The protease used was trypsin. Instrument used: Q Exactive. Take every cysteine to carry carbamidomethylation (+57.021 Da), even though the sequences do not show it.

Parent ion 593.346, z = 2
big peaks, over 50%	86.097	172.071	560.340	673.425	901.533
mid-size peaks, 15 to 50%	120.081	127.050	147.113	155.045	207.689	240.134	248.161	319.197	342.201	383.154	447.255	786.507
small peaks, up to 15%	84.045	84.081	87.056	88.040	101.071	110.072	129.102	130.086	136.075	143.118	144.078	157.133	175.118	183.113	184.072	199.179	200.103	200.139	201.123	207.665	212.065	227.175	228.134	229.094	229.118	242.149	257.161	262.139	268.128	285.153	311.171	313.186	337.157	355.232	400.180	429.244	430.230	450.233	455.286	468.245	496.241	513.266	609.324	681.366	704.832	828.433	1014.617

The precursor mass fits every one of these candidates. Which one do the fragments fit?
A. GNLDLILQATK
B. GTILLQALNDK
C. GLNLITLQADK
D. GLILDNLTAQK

Candidate A: GNLDLILQATK.

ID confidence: 99%
Assigned peaks: Imm-Q-NH3 (84.045), Imm-K-NH3 (84.081), Imm-L/I (86.097), Imm-N (87.056), Imm-D (88.040), Imm-Q (101.071), y(1)-H2O (129.102), y(1)-NH3 (130.086), a(2) (144.078), y(1) (147.113), b(2)-NH3 (155.045), b(2) (172.071), int(LI-CO) (199.179), int(QA) (200.103), int(NL-CO) (200.139), int(LD-CO) (201.123), int(LI) (227.175), int(NL) (228.134), int(LD) (229.118), int(LQ) (242.149), y(2) (248.161), a(3) (257.161), b(3)-NH3 (268.128), b(3) (285.153), int(LQA) (313.186), y(3) (319.197), int(LDL) (342.201), int(ILQ) (355.232), b(4)-NH3 (383.154), b(4) (400.180), y(4)-H2O (429.244), y(4)-NH3 (430.230), y(4) (447.255), int(LDLI) (455.286), b(5)-NH3 (496.241), b(5) (513.266), y(5) (560.340), b(6)-NH3 (609.324), y(6) (673.425), y(7) (786.507), y(8) (901.533), y(9) (1014.617)